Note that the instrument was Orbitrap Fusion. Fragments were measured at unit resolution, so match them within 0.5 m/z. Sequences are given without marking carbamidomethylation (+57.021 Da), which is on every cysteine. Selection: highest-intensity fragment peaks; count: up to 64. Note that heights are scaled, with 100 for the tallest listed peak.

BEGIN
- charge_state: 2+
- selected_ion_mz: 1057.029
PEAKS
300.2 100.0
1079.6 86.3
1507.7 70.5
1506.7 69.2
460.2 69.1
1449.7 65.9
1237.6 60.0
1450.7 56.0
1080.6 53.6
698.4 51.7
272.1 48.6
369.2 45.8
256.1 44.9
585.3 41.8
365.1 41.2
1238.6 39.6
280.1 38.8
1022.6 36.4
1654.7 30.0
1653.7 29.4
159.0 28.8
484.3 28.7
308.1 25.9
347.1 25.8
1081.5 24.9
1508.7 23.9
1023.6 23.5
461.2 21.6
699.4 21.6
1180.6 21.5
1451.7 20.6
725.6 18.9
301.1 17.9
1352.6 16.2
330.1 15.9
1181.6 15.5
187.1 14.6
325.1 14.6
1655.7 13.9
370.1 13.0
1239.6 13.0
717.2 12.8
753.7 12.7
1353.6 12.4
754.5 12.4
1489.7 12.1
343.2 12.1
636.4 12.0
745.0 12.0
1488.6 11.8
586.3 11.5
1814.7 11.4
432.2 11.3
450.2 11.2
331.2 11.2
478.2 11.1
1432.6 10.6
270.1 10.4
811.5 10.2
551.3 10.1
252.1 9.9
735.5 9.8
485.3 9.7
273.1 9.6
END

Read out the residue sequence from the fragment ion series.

Neutral precursor mass: 2112.043 Da, from m/z 1057.029 at charge 2+.

Start at 19.018 (water plus a proton) and follow the y series from the C-terminus:
y? 256.1: +237.1 = a gap of unknown composition
y? 369.2: +113.1 = L/I
y? 484.3: +115.1 = D
y? 585.3: +101.0 = T
y? 698.4: +113.1 = L/I
y? 811.5: +113.1 = L/I
y? 1022.6: +211.1 = possibly N + P (order not shown)
y? 1079.6: +57.0 = G
y? 1180.6: +101.0 = T
y? 1237.6: +57.0 = G
y? 1352.6: +115.0 = D
y? 1449.7: +97.1 = P
y? 1506.7: +57.0 = G
y? 1653.7: +147.0 = F
What is left from the last y ion to MH+: 459.4 = a gap of unknown composition

The b ladder begins at 1.007 (a proton) and is read from the N-terminus:
b2 300.2: +299.2 = possibly L/I + W (order not shown)
b3 460.2: +160.0 = C(+57.02)

These steps get as far as <gap 299.2>CFGPDGTG<gap 211.1>LLTDL<gap 237.1>, leaving the gaps open. I and L are not distinguished.

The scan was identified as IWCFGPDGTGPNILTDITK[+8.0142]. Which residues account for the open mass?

- IW: calculated 299.163, observed 299.2
- PN: calculated 211.096, observed 211.1
- TK[+8.0142]: calculated 237.157, observed 237.1
Whole peptide: calculated 2112.044 Da, measured 2112.043.

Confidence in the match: almost certain
Fragment assignments: immonium W = 159.0; y2 = 256.1; a2 = 272.1; b2 = 300.2; y3 = 369.2; y3+i = 370.1; a3 = 432.2; b3 = 460.2; b3+i = 461.2; y4 = 484.3; y4+i = 485.3; y5 = 585.3; y5+i = 586.3; a5 = 636.4; y6 = 698.4; y6+i = 699.4; y14^2 = 725.6; y15-18^2 = 745.0; y7 = 811.5; y9 = 1022.6; y9+i = 1023.6; y10 = 1079.6; y10+i = 1080.6; y11 = 1180.6; y11+i = 1181.6; y12 = 1237.6; y12+i = 1238.6; y13 = 1352.6; y13+i = 1353.6; y14-17 = 1432.6; y14 = 1449.7; y14+i = 1450.7; y15-17 = 1489.7; y15 = 1506.7; y15+i = 1507.7; y16 = 1653.7; y16+i = 1654.7